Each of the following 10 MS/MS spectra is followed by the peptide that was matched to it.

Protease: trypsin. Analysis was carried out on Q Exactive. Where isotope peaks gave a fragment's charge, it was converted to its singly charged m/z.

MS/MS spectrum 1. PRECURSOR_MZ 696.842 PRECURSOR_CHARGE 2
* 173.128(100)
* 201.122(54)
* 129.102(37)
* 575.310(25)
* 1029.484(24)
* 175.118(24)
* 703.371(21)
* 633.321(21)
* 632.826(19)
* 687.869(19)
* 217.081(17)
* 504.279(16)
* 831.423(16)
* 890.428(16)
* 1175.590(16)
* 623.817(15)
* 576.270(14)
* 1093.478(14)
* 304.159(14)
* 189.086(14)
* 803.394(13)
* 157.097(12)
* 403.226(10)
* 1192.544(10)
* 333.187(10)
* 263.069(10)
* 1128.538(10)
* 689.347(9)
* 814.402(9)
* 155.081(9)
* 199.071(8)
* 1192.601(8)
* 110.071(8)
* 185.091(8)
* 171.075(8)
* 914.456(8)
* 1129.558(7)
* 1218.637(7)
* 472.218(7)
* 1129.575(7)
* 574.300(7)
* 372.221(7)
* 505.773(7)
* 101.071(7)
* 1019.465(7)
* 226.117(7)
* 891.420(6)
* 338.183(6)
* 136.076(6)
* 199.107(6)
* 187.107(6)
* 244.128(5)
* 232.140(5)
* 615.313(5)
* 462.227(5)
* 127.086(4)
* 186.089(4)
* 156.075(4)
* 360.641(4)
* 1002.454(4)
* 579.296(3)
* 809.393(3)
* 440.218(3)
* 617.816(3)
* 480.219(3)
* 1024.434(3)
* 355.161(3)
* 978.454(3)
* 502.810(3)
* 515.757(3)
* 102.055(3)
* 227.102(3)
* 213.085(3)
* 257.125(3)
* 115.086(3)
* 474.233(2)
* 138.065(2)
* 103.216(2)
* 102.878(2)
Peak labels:
y1 +R	175.12
y2 +E	304.16
y3 +V	403.23
y4 +T	504.28
y5 +A	575.31
y6 +Q	703.37
y7 +Q	831.42
y8 +M[Oxidation]	978.45
y9 +D	1093.48
y10 +V	1192.54
b2 +TV	201.12
y7-NH3	814.40
y8-CH4SO	914.46
y9-CH4SO	1029.48
a2	173.13
immonium Q	101.07
immonium E	102.06
Interpretation: TVVDM[Oxidation]QQATVER - 0.99
Share of listed intensity explained: 43%

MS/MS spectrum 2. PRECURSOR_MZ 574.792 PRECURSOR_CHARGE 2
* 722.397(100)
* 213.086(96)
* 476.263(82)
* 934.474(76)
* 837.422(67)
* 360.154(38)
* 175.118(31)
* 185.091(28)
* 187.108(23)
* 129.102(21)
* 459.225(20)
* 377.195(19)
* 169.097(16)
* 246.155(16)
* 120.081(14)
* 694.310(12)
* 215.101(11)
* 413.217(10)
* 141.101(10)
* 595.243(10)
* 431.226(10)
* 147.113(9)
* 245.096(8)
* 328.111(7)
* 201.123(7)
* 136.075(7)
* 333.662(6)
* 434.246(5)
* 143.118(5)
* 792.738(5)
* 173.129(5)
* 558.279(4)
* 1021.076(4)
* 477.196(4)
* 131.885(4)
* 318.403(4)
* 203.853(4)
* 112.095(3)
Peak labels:
y1 +R	175.12
y2 +A	246.16
y3 +M	377.20
y4 +V	476.26
y6 +FV	722.40
y7 +D	837.42
y8 +P	934.47
b2 +VD	215.10
y8-NH3^2	459.23
a2	187.11
DP-CO internal	185.09
DP internal	213.09
DPD internal	328.11
PDF internal	360.15
immonium F	120.08
Interpretation: VDPDFVVMAR - 0.99
Share of listed intensity explained: 79%

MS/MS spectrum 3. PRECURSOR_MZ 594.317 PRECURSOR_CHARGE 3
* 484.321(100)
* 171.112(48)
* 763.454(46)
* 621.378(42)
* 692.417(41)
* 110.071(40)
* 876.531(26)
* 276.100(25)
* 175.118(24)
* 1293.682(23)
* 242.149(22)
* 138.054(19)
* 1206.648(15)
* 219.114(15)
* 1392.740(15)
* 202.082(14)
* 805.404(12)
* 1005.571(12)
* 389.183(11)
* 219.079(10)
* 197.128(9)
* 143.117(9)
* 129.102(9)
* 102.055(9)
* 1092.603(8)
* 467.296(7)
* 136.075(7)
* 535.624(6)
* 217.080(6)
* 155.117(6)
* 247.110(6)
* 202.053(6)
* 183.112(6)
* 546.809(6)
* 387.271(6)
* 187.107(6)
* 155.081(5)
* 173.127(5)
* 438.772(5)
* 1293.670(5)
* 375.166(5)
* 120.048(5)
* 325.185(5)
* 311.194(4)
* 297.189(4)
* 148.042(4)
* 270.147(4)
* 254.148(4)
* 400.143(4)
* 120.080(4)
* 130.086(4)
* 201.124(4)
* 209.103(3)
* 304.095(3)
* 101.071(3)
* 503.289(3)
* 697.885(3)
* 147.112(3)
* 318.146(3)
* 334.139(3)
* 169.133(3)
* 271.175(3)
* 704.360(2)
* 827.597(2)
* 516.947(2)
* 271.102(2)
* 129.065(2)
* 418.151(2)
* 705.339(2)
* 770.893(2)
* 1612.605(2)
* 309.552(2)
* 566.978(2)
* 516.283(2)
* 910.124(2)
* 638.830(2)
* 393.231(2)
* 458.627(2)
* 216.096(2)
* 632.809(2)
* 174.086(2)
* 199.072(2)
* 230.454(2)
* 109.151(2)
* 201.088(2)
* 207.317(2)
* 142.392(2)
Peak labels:
y1 +R	175.12
y3 +VI	387.27
y4 +P	484.32
y5 +H	621.38
y5^2	311.19
y6 +A	692.42
y7 +A	763.45
y8 +L	876.53
y8^2	438.77
y9 +E	1005.57
y9^2	503.29
y10 +S	1092.60
y10^2	546.81
y11 +N	1206.65
y12 +S	1293.68
y13 +V	1392.74
b2 +IG	171.11
b3 +A	242.15
b4 +M[Oxidation]	389.18
y2-NH3	271.18
y4-NH3	467.30
y12-NH3^2	638.83
b4-CH4SO	325.19
a2	143.12
GA-CO internal	101.07
GA internal	129.07
PV-CO internal	169.13
SN-CO internal	174.09
VS internal	187.11
PV internal	197.13
SE-H2O internal	199.07
SN internal	202.08
AH internal	209.10
SE internal	217.08
AM[Oxidation] internal	219.08
M[Oxidation]V-CO internal	219.11
M[Oxidation]V internal	247.11
GAM[Oxidation] internal	276.10
AM[Oxidation]V internal	318.15
M[Oxidation]VS internal	334.14
GAM[Oxidation]V internal	375.17
SNSE internal	418.15
immonium E	102.06
immonium H	110.07
Interpretation: IGAM[Oxidation]VSNSELAAHPVIR - 0.99
Share of listed intensity explained: 79%

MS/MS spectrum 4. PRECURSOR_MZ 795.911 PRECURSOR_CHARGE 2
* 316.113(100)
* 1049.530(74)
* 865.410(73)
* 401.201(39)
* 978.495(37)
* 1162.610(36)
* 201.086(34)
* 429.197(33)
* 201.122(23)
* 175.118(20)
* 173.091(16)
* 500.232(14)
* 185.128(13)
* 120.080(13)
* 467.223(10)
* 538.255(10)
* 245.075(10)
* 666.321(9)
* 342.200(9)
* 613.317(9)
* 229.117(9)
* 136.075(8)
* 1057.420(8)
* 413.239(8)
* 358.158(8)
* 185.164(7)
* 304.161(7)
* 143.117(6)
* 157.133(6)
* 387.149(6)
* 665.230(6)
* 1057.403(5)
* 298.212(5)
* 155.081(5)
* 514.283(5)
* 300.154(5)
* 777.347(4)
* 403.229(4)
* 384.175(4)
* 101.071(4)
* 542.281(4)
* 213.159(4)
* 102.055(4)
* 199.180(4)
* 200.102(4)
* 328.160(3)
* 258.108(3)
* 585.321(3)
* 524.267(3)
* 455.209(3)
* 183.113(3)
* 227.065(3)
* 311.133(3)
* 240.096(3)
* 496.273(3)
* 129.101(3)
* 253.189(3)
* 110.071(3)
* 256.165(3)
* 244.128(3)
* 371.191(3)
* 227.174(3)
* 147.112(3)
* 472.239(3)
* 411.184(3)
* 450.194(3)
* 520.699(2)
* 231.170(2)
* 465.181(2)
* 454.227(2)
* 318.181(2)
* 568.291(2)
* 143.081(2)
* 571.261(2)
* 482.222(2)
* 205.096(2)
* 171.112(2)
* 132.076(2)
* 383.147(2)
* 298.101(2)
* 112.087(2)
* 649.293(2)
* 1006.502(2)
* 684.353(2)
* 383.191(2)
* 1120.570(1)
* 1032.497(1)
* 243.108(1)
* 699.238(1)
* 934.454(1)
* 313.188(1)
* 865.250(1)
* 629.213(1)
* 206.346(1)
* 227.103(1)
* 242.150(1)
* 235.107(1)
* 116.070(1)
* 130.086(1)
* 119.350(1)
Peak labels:
y1 +R	175.12
y2 +E	304.16
y3 +Y	467.22
y4 +A	538.26
y5 +Q	666.32
y7 +AQ	865.41
y8 +I	978.50
y9 +A	1049.53
y10 +I	1162.61
b2 +AE	201.09
b3 +D	316.11
b4 +I	429.20
b5 +I	542.28
b6 +A	613.32
y3-NH3	450.19
y5-NH3	649.29
y6-NH3	777.35
y9-NH3	1032.50
b3-H2O	298.10
b4-H2O	411.18
b5-H2O	524.27
a2	173.09
a4	401.20
a5	514.28
a6	585.32
IA-CO internal	157.13
IA internal	185.13
II-CO internal	199.18
AQ internal	200.10
DI-CO internal	201.12
ED-H2O internal	227.07
II internal	227.17
DI internal	229.12
AY internal	235.11
ED internal	245.08
AIA internal	256.17
IIA internal	298.21
IAQ internal	313.19
AQQ internal	328.16
DII internal	342.20
EDI internal	358.16
DIIA internal	413.24
immonium Q	101.07
immonium E	102.06
immonium R-NH3	112.09
immonium Y	136.08
Interpretation: AEDIIAIAQQAYER - 0.99
Share of listed intensity explained: 79%

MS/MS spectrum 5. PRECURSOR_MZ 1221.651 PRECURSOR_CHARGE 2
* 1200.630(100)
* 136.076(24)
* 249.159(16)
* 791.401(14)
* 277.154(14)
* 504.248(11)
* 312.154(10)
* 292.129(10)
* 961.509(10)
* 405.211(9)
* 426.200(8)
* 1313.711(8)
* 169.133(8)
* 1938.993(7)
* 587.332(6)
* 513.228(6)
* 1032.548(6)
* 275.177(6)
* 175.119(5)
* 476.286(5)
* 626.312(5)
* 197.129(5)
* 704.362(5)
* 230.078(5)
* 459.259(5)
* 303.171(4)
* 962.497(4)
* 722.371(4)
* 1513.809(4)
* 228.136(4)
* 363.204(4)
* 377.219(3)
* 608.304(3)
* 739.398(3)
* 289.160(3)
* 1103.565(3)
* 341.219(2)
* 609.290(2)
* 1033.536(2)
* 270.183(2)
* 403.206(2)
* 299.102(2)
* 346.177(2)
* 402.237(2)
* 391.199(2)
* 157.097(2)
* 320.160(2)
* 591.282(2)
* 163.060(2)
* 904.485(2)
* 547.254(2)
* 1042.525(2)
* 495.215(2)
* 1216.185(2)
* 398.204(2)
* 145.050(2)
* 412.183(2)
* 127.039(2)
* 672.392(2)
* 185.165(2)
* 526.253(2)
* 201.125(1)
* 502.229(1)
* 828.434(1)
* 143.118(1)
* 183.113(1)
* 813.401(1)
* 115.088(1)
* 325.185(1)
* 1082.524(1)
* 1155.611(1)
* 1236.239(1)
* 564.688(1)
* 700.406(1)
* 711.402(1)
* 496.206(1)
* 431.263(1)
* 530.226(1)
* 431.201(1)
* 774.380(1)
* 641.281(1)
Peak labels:
y1 +R	175.12
y2 +N	289.16
y3 +N	403.21
y4 +T	504.25
y6 +SI	704.36
y7 +S	791.40
y8 +I	904.49
y9 +G	961.51
y10 +A	1032.55
y11 +A	1103.57
y12 +P	1200.63
y13 +L	1313.71
y15 +SL	1513.81
y19	1938.99
b2 +YL	277.15
b7	700.41
y7-NH3	774.38
a2	249.16
VG internal	157.10
PV-CO internal	169.13
SL-H2O internal	183.11
PV internal	197.13
SL internal	201.13
VGA internal	228.14
DN internal	230.08
LVG internal	270.18
PVD internal	312.15
VGAP internal	325.19
LVGA internal	341.22
PVDN internal	426.20
PVDNS internal	513.23
PVDNSL internal	626.31
immonium Y	136.08
Interpretation: YLVGAPVDNSLLPAAGISSITNNR - 0.99
Share of listed intensity explained: 71%

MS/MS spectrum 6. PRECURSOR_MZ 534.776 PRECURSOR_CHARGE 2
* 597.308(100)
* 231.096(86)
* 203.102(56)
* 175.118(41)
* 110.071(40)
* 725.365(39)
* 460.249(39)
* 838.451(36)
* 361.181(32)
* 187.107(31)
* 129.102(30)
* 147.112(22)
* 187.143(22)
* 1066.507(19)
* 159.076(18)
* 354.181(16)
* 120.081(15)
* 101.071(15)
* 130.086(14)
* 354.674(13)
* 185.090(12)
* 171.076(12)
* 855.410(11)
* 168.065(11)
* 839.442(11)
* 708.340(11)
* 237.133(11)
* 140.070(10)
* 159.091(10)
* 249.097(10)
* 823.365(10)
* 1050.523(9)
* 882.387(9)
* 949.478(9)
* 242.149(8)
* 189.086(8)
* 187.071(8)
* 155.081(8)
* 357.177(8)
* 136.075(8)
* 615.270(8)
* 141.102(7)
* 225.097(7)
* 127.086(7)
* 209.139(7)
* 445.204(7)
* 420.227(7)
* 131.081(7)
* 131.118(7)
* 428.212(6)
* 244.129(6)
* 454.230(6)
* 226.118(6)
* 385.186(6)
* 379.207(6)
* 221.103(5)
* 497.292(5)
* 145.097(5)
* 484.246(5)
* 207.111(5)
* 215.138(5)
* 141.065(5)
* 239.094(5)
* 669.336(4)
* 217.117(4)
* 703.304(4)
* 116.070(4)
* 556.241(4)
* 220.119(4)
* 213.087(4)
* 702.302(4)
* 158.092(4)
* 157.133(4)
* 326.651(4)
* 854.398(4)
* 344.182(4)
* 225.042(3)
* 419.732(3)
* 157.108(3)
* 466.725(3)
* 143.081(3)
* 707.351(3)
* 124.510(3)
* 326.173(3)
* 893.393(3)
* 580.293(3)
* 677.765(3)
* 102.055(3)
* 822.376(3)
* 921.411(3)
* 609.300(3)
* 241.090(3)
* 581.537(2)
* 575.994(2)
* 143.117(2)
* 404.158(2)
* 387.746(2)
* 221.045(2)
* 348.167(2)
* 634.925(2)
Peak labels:
y1 +R	175.12
y3 +GE	361.18
y4 +V	460.25
y5 +H	597.31
y6 +Q	725.37
y7 +L	838.45
y7^2	419.73
y8^2 +E	484.25
b2 +TE	231.10
b3 +L	344.18
b5 +QH	609.30
y1-H2O	157.11
y1-NH3	158.09
y6-H2O	707.35
y6-NH3	708.34
y6-H2O^2	354.18
y6-NH3^2	354.67
y8-H2O	949.48
b2-H2O	213.09
b3-H2O	326.17
b4-H2O	454.23
a2	203.10
GE-CO internal	159.08
GE internal	187.07
HV-CO internal	209.14
HV internal	237.13
LQ internal	242.15
LQH internal	379.21
immonium Q	101.07
immonium E	102.06
immonium H	110.07
Interpretation: TELQHVGER - 0.99
Share of listed intensity explained: 56%

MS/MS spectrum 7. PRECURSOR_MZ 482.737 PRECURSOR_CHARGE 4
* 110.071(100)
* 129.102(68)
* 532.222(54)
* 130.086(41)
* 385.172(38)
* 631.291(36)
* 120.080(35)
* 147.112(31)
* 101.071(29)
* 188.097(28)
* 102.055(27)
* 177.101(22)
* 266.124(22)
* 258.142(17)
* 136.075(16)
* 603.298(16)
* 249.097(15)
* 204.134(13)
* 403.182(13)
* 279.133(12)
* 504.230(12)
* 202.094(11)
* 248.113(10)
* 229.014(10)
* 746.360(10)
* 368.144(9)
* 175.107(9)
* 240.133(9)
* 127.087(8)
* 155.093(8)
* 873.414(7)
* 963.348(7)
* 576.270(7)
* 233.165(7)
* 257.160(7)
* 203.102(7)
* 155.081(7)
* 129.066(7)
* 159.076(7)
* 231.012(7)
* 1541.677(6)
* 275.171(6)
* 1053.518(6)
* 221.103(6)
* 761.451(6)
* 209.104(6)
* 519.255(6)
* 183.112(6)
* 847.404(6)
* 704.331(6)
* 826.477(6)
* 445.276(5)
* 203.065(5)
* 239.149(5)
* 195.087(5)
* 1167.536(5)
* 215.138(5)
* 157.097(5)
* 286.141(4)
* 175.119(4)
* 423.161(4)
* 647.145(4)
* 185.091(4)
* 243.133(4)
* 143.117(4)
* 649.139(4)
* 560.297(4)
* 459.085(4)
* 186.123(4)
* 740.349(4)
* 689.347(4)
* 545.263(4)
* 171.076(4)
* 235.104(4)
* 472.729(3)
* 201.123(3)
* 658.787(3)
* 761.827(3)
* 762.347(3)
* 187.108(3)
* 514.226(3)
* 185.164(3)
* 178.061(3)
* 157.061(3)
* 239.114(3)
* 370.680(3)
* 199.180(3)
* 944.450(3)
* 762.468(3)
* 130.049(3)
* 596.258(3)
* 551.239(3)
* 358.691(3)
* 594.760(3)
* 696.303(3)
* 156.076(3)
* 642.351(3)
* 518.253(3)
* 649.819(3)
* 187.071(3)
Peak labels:
y1 +K	147.11
y2 +Q	275.17
y4 +GI	445.28
y5 +D	560.30
y6 +E	689.35
y7 +G	746.36
y8 +T	847.40
b2 +HQ	266.12
b3 +H	403.18
b3^2	202.09
b4 +E	532.22
b5 +V	631.29
b7 +IE	873.41
b8 +A	944.45
b8^2	472.73
b14^3	514.23
y1-H2O	129.10
y1-NH3	130.09
y2-H2O	257.16
y2-NH3	258.14
y10-H2O^2	519.26
y11-NH3	1167.54
b2-H2O	248.11
b2-NH3	249.10
b3-H2O	385.17
b14-H2O^2	761.83
a4	504.23
a5	603.30
TG internal	159.08
GE internal	187.07
AH internal	209.10
IE-CO internal	215.14
HT-H2O internal	221.10
HT internal	239.11
IE internal	243.13
immonium Q	101.07
immonium E	102.06
immonium H	110.07
Interpretation: HQHEVIEAHTGEDGIQK - 0.99
Share of listed intensity explained: 62%

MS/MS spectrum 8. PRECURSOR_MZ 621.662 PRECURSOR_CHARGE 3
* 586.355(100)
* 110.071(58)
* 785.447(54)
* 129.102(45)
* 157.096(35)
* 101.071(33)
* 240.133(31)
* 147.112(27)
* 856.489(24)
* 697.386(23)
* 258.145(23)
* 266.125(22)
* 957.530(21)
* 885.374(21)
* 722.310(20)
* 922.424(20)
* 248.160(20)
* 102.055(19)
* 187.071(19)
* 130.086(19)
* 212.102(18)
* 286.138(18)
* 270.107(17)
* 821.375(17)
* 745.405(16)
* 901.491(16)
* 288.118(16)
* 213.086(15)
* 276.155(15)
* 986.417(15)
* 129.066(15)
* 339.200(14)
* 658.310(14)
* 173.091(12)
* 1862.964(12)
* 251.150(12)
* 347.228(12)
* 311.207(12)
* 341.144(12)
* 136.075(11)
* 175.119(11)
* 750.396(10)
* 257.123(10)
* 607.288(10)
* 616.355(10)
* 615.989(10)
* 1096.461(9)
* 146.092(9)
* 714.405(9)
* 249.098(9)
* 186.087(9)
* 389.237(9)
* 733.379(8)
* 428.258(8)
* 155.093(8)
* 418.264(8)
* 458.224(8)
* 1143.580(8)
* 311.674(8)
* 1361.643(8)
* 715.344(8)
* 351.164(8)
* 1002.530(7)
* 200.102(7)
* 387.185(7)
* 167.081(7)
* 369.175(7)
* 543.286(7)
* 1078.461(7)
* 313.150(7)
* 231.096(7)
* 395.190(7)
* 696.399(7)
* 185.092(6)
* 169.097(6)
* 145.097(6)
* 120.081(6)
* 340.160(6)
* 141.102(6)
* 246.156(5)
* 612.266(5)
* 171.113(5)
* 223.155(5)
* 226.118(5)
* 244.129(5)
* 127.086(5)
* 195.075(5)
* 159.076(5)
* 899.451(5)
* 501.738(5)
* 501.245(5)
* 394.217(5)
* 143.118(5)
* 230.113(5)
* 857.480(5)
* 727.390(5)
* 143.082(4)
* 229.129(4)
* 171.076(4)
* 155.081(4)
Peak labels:
y1 +K	147.11
y2 +E	276.16
y3 +I	389.24
y6 +GGI	616.36
y7 +E	745.41
y9 +GV	901.49
y10 +T	1002.53
b2 +HQ	266.13
b3 +K	394.22
b6 +PNQ	733.38
b13	1361.64
y1-H2O	129.10
y1-NH3	130.09
y2-H2O	258.15
y7-H2O	727.39
b2-NH3	249.10
b9-H2O^2	501.25
b9-NH3^2	501.74
precursor-NH3^3	615.99
precursor	1862.96
GVE internal	286.14
PNQ internal	340.16
TGVE internal	387.19
immonium Q	101.07
immonium E	102.06
immonium H	110.07
Interpretation: HQKPNQQTGVEGGIIEK - 0.99
Share of listed intensity explained: 31%

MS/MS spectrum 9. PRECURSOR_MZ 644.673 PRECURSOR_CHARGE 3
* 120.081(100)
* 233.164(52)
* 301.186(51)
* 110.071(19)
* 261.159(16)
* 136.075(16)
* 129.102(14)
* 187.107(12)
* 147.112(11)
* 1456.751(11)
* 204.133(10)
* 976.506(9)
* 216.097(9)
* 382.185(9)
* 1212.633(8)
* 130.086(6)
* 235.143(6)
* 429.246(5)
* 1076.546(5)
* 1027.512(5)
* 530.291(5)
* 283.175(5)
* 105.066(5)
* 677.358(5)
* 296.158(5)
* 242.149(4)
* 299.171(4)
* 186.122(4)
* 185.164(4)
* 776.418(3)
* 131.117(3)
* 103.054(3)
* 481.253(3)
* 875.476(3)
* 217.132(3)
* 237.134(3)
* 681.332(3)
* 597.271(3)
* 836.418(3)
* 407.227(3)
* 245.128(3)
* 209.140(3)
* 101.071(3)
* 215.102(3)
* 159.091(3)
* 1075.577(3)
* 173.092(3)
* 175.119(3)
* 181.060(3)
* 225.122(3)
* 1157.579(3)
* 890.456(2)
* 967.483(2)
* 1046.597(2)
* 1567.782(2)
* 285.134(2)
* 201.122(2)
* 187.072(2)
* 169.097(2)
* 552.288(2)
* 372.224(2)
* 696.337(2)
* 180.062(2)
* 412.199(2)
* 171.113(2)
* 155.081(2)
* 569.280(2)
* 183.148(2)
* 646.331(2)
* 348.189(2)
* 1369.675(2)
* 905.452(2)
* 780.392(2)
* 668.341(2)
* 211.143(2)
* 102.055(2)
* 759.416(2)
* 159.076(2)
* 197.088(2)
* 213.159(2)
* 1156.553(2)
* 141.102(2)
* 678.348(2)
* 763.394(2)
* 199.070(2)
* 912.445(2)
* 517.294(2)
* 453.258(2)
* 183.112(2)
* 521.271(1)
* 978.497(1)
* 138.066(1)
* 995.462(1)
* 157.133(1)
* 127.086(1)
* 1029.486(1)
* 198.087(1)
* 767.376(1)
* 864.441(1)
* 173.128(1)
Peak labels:
y1 +K	147.11
y2 +G	204.13
y3 +P	301.19
y4 +A	372.22
y5 +G	429.25
y6 +T	530.29
y7 +F	677.36
y10 +AEV	976.51
y11 +V	1075.58
y12 +H	1212.63
y14 +PF	1456.75
y16^2 +SQ	836.42
b2 +FL	261.16
b3 +S	348.19
y1-H2O	129.10
y1-NH3	130.09
y2-H2O	186.12
y2-NH3	187.11
y3-H2O	283.18
y15-NH3	1567.78
a2	233.16
PG-CO internal	127.09
AP-CO internal	141.10
PG internal	155.08
TG internal	159.08
AP internal	169.10
VA internal	171.11
LS-CO internal	173.13
LS-H2O internal	183.11
SQ-H2O internal	198.09
LS internal	201.12
HV-CO internal	209.14
SQ internal	216.10
PF-CO internal	217.13
HV internal	237.13
PF internal	245.13
FH internal	285.13
PFH internal	382.19
PFHV internal	481.25
PFHVA internal	552.29
PFHVAE internal	681.33
immonium Q	101.07
immonium E	102.06
immonium H	110.07
immonium F	120.08
Interpretation: FLSQPFHVAEVFTGAPGK - 0.99
Share of listed intensity explained: 73%

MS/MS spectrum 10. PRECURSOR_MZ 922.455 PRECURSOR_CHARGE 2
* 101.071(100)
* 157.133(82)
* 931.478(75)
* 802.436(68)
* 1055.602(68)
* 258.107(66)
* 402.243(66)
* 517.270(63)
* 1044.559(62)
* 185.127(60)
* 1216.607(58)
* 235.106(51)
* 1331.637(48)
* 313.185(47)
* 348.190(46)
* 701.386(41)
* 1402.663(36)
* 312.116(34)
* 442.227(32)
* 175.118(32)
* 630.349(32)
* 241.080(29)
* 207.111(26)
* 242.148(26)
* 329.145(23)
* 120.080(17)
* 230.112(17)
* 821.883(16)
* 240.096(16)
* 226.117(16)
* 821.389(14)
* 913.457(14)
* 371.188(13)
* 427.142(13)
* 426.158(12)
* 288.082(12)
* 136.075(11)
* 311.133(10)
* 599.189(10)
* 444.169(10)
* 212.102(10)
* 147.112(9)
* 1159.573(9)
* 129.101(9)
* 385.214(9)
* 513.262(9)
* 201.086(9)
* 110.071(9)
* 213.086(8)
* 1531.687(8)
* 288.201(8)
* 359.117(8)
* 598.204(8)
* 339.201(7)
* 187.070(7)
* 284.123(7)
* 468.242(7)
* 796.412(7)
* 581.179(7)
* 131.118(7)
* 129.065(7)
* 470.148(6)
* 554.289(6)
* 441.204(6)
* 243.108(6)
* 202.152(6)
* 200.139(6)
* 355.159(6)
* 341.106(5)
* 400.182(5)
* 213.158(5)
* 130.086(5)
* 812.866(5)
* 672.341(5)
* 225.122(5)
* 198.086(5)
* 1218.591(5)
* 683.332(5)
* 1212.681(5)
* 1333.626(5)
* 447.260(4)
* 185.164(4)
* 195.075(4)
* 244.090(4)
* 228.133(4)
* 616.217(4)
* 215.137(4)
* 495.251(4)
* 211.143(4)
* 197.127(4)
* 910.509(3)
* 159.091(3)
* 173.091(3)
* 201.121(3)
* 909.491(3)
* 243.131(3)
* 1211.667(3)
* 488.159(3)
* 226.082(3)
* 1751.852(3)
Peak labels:
y1 +R	175.12
y2 +L	288.20
y3 +N	402.24
y4 +D	517.27
y5 +I	630.35
y6 +A	701.39
y7 +T	802.44
y8 +E	931.48
y9 +I	1044.56
y10 +D	1159.57
y11 +G	1216.61
y12 +D	1331.64
y13 +A	1402.66
b2 +AL	185.13
b3 +Q	313.19
b4 +E	442.23
b5 +A	513.26
y3-NH3	385.21
y15-H2O^2	821.39
y15-NH3^2	821.88
b5-H2O	495.25
a2	157.13
TA internal	173.09
AD internal	187.07
NL-CO internal	200.14
EA internal	201.09
IE-CO internal	215.14
IE-H2O internal	225.12
NL internal	228.13
QE-CO internal	230.11
QE-H2O internal	240.10
LQ internal	242.15
IE internal	243.13
ADG internal	244.09
QE internal	258.11
DGD internal	288.08
QEA-H2O internal	311.13
QEA internal	329.15
ADGD internal	359.12
LQE internal	371.19
QEAD internal	444.17
immonium Q	101.07
Interpretation: ALQEADGDIETAIDNLR - 0.99
Share of listed intensity explained: 67%